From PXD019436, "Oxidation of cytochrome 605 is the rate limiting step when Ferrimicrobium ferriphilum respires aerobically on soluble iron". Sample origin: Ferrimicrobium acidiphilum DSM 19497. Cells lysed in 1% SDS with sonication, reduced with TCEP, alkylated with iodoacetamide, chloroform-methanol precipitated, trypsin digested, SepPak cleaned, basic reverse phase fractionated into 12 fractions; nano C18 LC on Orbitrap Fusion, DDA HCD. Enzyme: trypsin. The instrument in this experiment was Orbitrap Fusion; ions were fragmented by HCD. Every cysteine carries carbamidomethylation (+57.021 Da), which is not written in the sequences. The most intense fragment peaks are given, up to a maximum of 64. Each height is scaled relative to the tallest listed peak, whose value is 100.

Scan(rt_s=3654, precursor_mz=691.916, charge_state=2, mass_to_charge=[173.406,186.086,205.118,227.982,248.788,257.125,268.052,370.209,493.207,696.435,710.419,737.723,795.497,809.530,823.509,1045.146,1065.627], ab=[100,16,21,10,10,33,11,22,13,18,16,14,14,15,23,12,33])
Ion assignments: y2 +VS at 205.118, b2 +NA at 186.086, b3 +A at 257.125, b4 +I at 370.209, b8 at 710.419, b9 +L at 823.509, b11 +LE at 1065.627
Peptide candidates:
1. NAAILGGLLLEIVS	almost certain, 99%
PTMs: none | Calculated mass: 1381.8181 Da | Bond coverage: 7 of 13 | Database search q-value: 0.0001 | Precursor neutral mass: 1381.817 Da